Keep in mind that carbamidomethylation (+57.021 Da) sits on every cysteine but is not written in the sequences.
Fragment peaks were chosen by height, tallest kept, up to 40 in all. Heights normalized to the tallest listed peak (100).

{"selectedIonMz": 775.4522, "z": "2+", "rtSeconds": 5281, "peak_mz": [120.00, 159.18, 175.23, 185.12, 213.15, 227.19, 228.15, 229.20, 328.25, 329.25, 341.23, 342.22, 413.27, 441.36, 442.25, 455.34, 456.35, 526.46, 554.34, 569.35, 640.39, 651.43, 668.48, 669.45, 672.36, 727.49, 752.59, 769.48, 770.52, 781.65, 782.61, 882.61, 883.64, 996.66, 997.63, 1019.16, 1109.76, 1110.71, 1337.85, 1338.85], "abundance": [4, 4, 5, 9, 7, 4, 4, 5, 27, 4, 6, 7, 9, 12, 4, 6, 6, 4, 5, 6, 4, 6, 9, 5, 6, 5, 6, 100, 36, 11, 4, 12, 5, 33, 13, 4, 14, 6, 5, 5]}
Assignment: LVDLLNIPGPEITR, 99%
PTMs: none
Elemental formula: C70H120N18O21
Error: +1.5 ppm
Matched intensity: 83%
Bonds covered: 8 of 13
Protein match: Uncharacterized protein (TGME49_243200, A0A125YT41)
Protein positions: 278-291
Taxon: Toxoplasma gondii
Stretches of unproven order: L1-V2, G9-T13
Labelled peaks:
* 175.23 = y1
* 185.12 = a2
* 213.15 = b2
* 328.25 = b3
* 413.27 = a4
* 441.36 = b4
* 442.25 = b4+i
* 526.46 = a5
* 554.34 = b5
* 640.39 = a6
* 651.43 = b6-NH3
* 668.48 = b6
* 672.36 = y6
* 752.59 = y7-NH3
* 769.48 = y7
* 770.52 = y7+i
* 781.65 = b7
* 782.61 = b7+i
* 882.61 = y8
* 883.64 = y8+i
* 996.66 = y9
* 997.63 = y9+i
* 1109.76 = y10
* 1110.71 = y10+i
* 1337.85 = y12
* 1338.85 = y12+i

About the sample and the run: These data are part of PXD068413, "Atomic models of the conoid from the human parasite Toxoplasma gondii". Source species: Toxoplasma gondii. The proteins had been digested by trypsin. The instrument in this experiment was Orbitrap Eclipse. The fragment scans are low resolution (about ±0.5 m/z).